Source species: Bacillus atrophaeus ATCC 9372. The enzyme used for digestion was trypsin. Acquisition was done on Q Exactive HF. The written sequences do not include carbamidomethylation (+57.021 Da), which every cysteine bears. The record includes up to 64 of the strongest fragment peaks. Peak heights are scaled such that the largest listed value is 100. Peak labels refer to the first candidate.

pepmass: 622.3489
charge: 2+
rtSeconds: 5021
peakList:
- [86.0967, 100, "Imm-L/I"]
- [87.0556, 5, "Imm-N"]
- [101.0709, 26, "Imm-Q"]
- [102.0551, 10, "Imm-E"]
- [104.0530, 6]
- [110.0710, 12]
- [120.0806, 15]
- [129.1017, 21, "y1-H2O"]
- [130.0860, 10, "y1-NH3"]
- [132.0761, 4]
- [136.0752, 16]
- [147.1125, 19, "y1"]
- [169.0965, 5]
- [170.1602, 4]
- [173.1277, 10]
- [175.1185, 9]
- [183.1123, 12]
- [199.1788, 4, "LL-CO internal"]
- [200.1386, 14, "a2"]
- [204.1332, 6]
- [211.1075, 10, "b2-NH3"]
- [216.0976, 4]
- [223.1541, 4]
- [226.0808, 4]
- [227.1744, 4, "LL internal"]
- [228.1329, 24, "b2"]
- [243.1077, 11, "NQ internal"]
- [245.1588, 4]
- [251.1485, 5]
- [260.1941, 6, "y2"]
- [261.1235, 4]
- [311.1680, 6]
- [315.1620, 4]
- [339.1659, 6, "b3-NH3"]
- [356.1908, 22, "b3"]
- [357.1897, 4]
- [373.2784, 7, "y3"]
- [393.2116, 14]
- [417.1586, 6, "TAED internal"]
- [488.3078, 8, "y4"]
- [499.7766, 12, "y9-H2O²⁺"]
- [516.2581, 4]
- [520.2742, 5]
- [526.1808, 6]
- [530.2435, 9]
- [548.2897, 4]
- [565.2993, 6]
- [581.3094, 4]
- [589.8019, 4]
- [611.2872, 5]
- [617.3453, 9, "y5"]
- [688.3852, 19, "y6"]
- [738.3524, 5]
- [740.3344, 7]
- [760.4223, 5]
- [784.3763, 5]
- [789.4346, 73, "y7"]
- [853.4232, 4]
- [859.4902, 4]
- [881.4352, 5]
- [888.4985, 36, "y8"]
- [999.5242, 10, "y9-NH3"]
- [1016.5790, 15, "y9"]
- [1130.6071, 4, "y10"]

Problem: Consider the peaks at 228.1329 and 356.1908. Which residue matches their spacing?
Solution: Delta = 128.0579; match: glutamine (Q) (residue mass 128.0586).

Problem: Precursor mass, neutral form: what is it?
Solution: Subtract 1.00728 from the m/z and multiply the result by 2: 1242.683 Da.

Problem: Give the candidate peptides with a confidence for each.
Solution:
#1 LNQVTAEDLLK - very strong

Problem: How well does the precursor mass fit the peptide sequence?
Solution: That is an error of +1.0 ppm, since the calculated m/z is 622.3483.

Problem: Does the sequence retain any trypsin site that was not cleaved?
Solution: None present.

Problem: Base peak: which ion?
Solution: m/z 86.0967 represents Imm-L/I, namely the immonium ion of leucine or isoleucine.